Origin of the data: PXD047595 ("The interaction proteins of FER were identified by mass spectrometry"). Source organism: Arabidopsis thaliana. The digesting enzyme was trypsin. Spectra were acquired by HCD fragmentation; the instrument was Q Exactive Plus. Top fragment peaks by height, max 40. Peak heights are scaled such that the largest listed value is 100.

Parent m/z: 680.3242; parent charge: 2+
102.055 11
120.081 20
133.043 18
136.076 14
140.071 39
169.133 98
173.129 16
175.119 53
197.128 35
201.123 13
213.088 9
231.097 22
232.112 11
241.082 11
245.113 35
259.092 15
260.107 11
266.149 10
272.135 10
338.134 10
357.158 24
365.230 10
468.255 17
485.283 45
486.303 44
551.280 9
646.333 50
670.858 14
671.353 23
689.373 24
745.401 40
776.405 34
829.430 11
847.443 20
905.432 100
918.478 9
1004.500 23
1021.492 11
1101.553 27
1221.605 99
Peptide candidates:
1. EEPVC[Carbamidomethyl]VC[Carbamidomethyl]PTLR [near certain]
Elemental formula: C56H94N16O19S2 | Mass error: +1.2 ppm | Matched intensity: 42% | Neutral mass: 1358.634 Da | Peptide ends: one end was not made by the enzyme
Labelled peaks:
a1	102.055
imm C(cam)	133.043
y1	175.119
a2	231.097
b2-H2O	241.082
b2	259.092
b3-H2O	338.134
internal PVC[Carbamidomethyl]	357.158
y4	486.303
y9++	551.280
y5	646.333
y6	745.401
y7	905.432
y8	1004.500
y9	1101.553